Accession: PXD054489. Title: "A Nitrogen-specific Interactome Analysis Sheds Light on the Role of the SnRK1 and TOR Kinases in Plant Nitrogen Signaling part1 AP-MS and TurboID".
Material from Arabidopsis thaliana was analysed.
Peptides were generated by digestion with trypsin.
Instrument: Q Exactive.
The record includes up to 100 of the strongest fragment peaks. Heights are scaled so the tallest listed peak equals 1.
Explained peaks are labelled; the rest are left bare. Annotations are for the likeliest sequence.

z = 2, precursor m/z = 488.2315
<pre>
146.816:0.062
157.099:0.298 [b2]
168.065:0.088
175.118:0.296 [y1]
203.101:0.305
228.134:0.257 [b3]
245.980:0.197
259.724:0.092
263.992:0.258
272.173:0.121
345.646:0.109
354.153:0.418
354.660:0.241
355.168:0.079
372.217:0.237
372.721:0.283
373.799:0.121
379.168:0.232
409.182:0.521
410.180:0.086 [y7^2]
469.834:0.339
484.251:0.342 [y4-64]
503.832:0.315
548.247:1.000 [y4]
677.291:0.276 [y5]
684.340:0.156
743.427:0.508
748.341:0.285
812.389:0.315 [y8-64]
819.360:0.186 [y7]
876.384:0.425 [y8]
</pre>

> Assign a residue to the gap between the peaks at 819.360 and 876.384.
They sit 57.024 apart, and that matches glycine (G) (residue mass 57.021).

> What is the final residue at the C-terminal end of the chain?
Arginine, symbol R.

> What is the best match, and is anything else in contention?
  VGAAEPM(+15.99)ER, near certain

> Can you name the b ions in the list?
b2 and b3.